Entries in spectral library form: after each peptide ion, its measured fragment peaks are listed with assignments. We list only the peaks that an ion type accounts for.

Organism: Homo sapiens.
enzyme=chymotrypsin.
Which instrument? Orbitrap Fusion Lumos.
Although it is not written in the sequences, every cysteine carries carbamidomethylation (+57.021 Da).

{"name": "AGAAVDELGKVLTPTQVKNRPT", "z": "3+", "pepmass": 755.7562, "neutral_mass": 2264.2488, "peak_list": [[101.071,144,"a(2)+"],[129.067,253,"b(2)+"],[186.124,167,"internal GK"],[200.104,1000,"b(3)+"],[243.146,377,"a(4)+"],[271.141,936,"b(4)+"],[299.173,173,"y(5)-H2O++"],[342.215,349,"a(5)+"],[370.211,247,"b(5)+"],[487.263,220,"y(4)+"],[520.799,604,"y(9)++"],[571.323,211,"y(10)++"],[615.360,353,"y(5)+"],[689.398,160,"y(19)+++"],[741.439,219,"y(13)++"],[750.082,148,"p-NH3+++"],[769.956,381,"y(14)++"],[826.497,326,"y(15)++"],[842.482,285,"y(7)+"],[891.019,210,"y(16)++"],[939.520,159,"y(17)-H2O++"],[943.529,240,"y(8)+"],[948.538,743,"y(17)++"],[998.065,461,"y(18)++"],[1011.550,152,"b(11)+"],[1033.583,147,"y(19)++"],[1124.621,195,"b(12)+"],[1141.640,563,"y(10)+"],[1225.687,253,"b(13)+"],[1254.713,440,"y(11)+"],[1353.790,292,"y(12)+"]]}
Estimated probability: 99%